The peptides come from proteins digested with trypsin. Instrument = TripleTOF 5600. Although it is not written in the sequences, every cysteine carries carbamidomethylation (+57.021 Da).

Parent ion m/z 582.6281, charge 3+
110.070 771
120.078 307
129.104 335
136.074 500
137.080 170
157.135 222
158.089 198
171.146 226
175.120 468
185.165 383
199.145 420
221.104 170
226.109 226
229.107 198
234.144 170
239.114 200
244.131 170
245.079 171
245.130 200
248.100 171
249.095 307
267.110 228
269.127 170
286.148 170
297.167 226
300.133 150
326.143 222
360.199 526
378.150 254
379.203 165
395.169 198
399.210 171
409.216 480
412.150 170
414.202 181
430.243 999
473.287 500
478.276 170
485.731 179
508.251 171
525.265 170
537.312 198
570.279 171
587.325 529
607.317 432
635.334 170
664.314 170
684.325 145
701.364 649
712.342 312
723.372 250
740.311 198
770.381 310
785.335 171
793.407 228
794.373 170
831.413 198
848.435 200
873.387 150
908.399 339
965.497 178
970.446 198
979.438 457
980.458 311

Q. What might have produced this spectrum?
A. VLQHEYQFNNLGQR - 99%

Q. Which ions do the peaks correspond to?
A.
mz,ion
175.120,y1
360.199,y3
473.287,y4
587.325,y5
701.364,y6
848.435,y7
570.279,y9++
478.276,b4
607.317,b5
770.381,b6
158.089,y1-NH3
286.148,y2-NH3
831.413,y7-NH3
185.165,a2
395.169,int QHE
508.251,int LQHE
110.070,Imm-H
120.078,Imm-F
136.074,Imm-Y

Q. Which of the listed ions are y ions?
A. y1, y3, y4, y5, y6, y7 and y9.

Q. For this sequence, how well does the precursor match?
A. The calculated m/z is 582.6288, so the error is -1.2 ppm.